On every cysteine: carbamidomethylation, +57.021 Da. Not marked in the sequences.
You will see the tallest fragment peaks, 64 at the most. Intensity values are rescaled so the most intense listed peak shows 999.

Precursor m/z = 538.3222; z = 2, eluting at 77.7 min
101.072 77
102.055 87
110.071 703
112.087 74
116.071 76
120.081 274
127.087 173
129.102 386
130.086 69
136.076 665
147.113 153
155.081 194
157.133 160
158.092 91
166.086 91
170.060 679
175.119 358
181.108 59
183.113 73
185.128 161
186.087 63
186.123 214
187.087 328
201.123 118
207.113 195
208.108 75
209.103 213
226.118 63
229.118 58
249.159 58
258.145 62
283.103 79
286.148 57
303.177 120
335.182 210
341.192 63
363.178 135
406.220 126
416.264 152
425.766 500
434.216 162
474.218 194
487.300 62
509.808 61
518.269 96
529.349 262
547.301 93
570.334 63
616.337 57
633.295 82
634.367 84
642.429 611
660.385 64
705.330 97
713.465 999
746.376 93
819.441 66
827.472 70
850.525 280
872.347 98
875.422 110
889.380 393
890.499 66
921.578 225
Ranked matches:
1) GPAHALIIAGR	0.99
Mods: none; Formula: C48H82N16O12; Monoisotopic mass: 1074.6298 Da; Precursor error: +0.0 ppm; Matched intensity: 54%; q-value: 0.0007; Source protein: Solute carrier family 2, facilitated glucose transporter member 2 (Slc2a2, P14246); Residues: 147-157; Organism: Mus musculus; Observed mass: 1074.630 Da; Peptide ends: one end was not made by the enzyme; Order taken from the database: A9-G10
Fragment matches: 110.071 (imm(H)), 112.087 (imm(R-NH3)), 127.087 (a2), 155.081 (b2), 157.133 (internal AL-CO), 158.092 (y1-NH3), 175.119 (y1), 181.108 (internal AH-CO), 185.128 (internal AL), 208.108 (b3-H2O), 209.103 (internal AH), 226.118 (b3), 286.148 (y3-NH3), 303.177 (y3), 335.182 (a4), 363.178 (b4), 406.220 (a5), 416.264 (y4), 425.766 (y8++), 434.216 (b5), 509.808 (y10++), 529.349 (y5), 547.301 (b6), 642.429 (y6), 660.385 (b7), 713.465 (y7), 850.525 (y8), 921.578 (y9)

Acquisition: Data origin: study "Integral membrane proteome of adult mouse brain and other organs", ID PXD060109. Material from Mus musculus was analysed. Experimental condition: genotype: wild type; material: kidney; extract: integral membrane fraction (carbonate-extracted); time: adult. Proteins were digested with trypsin.